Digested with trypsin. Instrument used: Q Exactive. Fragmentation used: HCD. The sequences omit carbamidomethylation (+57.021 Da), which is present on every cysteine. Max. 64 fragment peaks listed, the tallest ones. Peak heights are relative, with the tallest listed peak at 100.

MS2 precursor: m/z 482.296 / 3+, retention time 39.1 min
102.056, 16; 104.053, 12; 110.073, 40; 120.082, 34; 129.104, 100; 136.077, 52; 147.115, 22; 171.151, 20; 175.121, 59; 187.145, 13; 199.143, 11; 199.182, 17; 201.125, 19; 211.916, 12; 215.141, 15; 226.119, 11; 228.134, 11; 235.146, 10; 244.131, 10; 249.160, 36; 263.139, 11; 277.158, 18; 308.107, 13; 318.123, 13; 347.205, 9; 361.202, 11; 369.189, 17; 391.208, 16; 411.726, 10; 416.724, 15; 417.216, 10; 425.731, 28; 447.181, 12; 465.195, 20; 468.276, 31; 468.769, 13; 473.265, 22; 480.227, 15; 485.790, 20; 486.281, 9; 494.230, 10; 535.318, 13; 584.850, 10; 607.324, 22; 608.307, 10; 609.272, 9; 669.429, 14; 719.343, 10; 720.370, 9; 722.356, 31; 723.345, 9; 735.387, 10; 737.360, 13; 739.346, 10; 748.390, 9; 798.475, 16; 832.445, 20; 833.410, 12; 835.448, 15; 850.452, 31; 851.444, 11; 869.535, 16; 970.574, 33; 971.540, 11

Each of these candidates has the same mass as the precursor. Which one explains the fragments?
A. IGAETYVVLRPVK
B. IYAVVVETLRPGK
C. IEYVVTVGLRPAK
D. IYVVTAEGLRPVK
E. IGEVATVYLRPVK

The answer is IYVVTAEGLRPVK, option D.

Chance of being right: 0.99
Ions assigned:
102.056 E immonium
129.104 y_1-H2O
136.077 Y immonium
147.115 y_1
249.160 a_2
277.158 b_2
485.790 y_9²⁺
535.318 y_10²⁺
584.850 y_11²⁺
669.429 y_6
798.475 y_7
869.535 y_8
970.574 y_9